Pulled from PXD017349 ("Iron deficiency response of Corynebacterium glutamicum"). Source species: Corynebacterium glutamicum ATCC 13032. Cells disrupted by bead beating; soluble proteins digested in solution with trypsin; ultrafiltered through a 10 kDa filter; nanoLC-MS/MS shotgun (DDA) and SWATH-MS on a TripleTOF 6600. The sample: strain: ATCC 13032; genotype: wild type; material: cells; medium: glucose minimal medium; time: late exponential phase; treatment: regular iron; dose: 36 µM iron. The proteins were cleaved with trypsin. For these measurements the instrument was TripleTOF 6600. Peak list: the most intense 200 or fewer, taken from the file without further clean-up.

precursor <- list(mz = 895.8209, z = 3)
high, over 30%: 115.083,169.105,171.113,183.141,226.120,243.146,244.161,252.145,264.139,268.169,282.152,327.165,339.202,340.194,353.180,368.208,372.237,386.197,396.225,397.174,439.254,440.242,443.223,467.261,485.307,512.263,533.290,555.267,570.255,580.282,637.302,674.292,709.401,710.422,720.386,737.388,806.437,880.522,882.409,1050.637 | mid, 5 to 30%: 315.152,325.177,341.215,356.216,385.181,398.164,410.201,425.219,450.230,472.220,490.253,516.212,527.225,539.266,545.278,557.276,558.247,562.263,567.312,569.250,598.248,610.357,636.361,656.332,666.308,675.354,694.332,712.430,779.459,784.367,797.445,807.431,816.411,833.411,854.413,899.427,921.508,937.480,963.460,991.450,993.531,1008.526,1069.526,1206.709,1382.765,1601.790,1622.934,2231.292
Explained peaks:
244.161  y2
485.307  y5
516.212  b6
598.248  b7-NH3
710.422  y7
880.522  y9
882.409  b10-NH3
899.427  b10
1050.637  y11
1206.709  y13
Potential peptides: {"AGDNSAVGQVPTTAPIGVGLGLPQIGAPK": "90%"}
PTMs: none
Elemental formula: C118H197N33O38
Calculated mass: 2684.4497 Da
Explained intensity: 18%
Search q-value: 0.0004
Precursor neutral mass: 2684.441 Da
Residues the ladder does not order: A1-A6, V7-V10, P11-I16, G17-V18, G19-L20, G21-L22, P23-Q24, I25-A27, P28-K29